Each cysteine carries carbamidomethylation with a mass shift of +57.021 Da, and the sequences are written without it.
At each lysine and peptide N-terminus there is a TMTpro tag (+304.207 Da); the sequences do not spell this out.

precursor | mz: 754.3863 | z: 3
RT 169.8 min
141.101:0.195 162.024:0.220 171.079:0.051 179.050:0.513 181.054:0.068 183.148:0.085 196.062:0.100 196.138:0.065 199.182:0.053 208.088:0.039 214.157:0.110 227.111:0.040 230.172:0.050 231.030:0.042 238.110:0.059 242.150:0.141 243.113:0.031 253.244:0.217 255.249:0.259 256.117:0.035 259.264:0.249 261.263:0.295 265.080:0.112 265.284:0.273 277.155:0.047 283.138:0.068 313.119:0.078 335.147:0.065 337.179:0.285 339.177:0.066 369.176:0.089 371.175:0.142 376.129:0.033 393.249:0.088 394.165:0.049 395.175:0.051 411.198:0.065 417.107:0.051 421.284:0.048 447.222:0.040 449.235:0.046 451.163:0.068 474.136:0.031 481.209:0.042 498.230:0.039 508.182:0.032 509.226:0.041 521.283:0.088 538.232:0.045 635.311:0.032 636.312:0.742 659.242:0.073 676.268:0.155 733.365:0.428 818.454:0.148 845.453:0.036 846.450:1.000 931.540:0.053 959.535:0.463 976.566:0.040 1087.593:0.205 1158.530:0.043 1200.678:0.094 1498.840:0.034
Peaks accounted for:
m/z 179.050: y1
m/z 242.150: internal LQ
m/z 283.138: internal PAN
m/z 376.129: y3-H2O
m/z 411.198: internal PANQ
m/z 498.230: internal PANQS
m/z 508.182: y4
m/z 521.283: b2
m/z 636.312: b3
m/z 659.242: y6-NH3
m/z 676.268: y6
m/z 733.365: b4
m/z 818.454: a5
m/z 846.450: b5
m/z 931.540: a6
m/z 959.535: b6
m/z 1087.593: b7
m/z 1200.678: b8
m/z 1498.840: b11
Assignment: TDDPLLQLLQGSPANQSC
Estimated confidence: 0.99
PTMs: only the fixed ones; Molecular formula: C89[13C]7H158N24[15N]2O34S; Calculated mass: 2260.1330 Da; Precursor error: +1.8 ppm; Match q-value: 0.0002; Protein: m7GpppX diphosphatase (Dcps, G3HFJ1); Protein positions: 322-339; Protein's organism: Cricetulus griseus; Observed mass: 2260.137 Da; Order not fixed by the main ion series: T1-D2, L9-G11, P13-A14, N15-S17

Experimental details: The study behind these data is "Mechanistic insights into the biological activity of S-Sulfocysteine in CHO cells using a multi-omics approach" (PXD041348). Origin (species): Cricetulus griseus. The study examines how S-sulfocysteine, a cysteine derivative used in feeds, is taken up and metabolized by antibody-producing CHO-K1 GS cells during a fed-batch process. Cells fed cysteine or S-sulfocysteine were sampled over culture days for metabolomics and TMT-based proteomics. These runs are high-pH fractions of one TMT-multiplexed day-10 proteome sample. Experimental condition: run type: fraction series; strain: CHO-K1 GS; material: cells; extract: tryptic peptides, high pH reversed-phase fraction; fraction: fraction 3. Digest: trypsin. These spectra were measured on timsTOF Pro.